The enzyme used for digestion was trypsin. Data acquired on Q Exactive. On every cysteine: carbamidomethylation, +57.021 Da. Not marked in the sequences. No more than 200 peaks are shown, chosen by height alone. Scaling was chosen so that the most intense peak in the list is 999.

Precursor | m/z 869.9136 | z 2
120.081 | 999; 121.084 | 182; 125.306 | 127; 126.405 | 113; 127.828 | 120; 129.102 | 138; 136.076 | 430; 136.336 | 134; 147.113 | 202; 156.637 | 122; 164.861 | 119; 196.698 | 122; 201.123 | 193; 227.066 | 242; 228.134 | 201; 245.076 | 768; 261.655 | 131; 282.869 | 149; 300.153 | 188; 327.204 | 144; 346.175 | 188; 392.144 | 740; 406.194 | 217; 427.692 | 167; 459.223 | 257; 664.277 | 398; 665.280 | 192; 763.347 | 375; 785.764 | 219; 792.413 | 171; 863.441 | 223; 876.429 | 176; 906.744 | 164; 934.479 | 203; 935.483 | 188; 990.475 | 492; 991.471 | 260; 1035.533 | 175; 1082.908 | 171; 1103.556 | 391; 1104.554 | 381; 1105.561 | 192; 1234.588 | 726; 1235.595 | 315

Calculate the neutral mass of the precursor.
Neutral mass = 2 × (m/z − 1.00728) = 1737.813 Da.

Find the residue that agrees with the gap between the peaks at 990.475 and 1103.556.
Difference 113.081, in line with leucine or isoleucine (L/I) (residue mass 113.084).

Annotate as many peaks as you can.
y1 = 147.11, y4 = 406.19, y6 = 664.28, y7 = 763.35, y8 = 876.43, y9 = 990.48, y10 = 1103.56, y11 = 1234.59, b2 = 245.08, b3 = 392.14, y1-H2O = 129.10, b2-H2O = 227.07, int(LN) = 228.13, int(NLV) = 327.20, immonium F = 120.08, immonium F isotope = 121.08, y6 isotope = 665.28, y9 isotope = 991.47, y10 isotope = 1104.55, y10 2nd isotope = 1105.56, y11 isotope = 1235.60

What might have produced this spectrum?
EDFIMLNLVEESGDK
Confidence: secure, 99%